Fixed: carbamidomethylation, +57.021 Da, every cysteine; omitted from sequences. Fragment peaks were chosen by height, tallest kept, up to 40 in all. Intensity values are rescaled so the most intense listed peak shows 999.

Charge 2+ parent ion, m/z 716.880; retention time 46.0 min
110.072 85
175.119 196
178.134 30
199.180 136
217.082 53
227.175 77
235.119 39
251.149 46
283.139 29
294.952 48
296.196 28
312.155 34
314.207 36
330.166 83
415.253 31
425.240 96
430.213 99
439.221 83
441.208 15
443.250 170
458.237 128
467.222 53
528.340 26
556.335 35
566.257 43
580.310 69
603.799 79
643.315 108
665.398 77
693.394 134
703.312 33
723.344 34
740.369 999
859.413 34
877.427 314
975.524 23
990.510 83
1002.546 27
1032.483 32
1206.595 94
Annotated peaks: y1 +R at 175.119; y4 +PAD at 458.237; y6 +GQ at 643.315; y7 +P at 740.369; y8 +H at 877.427; y8^2 at 439.221; y9 +I at 990.510; y11 +SE at 1206.595; y11^2 at 603.799; b2 +LI at 227.175; b3 +S at 314.207; b4 +E at 443.250; b5 +I at 556.335; b6 +H at 693.394; b9 +PGQ at 975.524; y4-NH3 at 441.208; y7-NH3 at 723.344; y8-H2O at 859.413; y8-H2O^2 at 430.213; b3-H2O at 296.196; b4-H2O at 425.240; a2 at 199.180; a4 at 415.253; a5 at 528.340; a6 at 665.398; internal SE at 217.082; internal HP at 235.119; internal IH at 251.149; internal PGQ at 283.139; internal ISE-H2O at 312.155; internal ISE at 330.166; internal SEIH at 467.222; internal PGQPAD at 566.257; H immonium at 110.072
ID: LISEIHPGQPADR
Confidence: very strong, 99%
Mods: none | Calculated monoisotopic mass: 1431.7470 Da | Matched intensity: 94% | Bond coverage: 8 of 12 | Protein: Golgi-associated PDZ and coiled-coil motif-containing protein (GOPC, Q9HD26) | Location: 314-326 | Organism: Homo sapiens | Measured neutral mass: 1431.745 Da | Order not shown by the fragments: G8-Q9, P10-D12

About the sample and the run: The sample comes from Homo sapiens. Fragmentation method: HCD.